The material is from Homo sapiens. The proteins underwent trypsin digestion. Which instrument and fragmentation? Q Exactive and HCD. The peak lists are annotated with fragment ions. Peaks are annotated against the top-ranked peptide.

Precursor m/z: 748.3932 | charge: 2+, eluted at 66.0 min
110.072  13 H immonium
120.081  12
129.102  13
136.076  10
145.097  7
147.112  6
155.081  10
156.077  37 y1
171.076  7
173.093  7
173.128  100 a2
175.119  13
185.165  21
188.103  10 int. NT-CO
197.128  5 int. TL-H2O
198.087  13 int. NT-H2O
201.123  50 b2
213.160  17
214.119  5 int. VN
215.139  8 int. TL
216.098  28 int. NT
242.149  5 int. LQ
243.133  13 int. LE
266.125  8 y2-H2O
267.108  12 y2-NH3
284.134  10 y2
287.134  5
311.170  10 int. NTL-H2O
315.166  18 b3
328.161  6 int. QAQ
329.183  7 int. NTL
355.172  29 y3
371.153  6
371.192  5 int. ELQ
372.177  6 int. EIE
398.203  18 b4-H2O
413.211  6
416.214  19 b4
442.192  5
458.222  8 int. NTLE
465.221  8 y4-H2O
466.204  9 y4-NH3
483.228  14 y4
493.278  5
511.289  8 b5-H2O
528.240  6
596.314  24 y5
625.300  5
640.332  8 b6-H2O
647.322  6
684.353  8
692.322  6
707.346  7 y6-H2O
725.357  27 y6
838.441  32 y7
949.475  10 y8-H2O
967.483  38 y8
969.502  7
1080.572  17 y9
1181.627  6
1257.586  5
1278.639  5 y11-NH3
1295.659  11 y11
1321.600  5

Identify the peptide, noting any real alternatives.
TVNTLEIELQAQH
Reliability: 99%
Close rivals: n/a